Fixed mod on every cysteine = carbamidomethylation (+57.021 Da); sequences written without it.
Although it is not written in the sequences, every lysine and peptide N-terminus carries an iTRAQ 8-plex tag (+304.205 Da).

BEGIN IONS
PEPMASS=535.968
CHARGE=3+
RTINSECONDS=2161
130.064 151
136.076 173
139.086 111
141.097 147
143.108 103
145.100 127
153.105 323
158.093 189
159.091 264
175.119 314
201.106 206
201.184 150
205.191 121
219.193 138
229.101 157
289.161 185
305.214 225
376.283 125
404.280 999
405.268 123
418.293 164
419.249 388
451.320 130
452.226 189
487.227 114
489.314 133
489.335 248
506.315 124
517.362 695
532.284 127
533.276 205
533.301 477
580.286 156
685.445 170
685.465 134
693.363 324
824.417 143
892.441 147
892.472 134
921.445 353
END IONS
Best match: VLPAPMLQYGGR
Probability correct: 0.99
PTMs: only the fixed ones | Monoisotopic mass: 1604.9015 Da | Matched intensity: 52% | Bonds covered: 9 of 11 | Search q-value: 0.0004 | Neutral mass: 1604.882 Da | Order taken from the database: P3-A4
Labelled peaks:
* 404.280 = b1
* 517.362 = b2
* 921.445 = y8
* 693.363 = y6
* 175.119 = y1
* 305.214 = whole tag
* 201.106 = PM-CO internal
* 158.093 = y1-NH3
* 452.226 = y4
* 289.161 = y3
* 136.076 = imm Y
* 685.445 = b4
* 229.101 = PM internal
* 580.286 = y5
* 824.417 = y7
* 376.283 = a1

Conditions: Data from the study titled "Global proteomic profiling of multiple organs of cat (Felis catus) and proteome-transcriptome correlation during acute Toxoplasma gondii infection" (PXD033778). Sample origin: Felis catus. Proteolysis: trypsin. The mass spectrometer was TripleTOF 5600.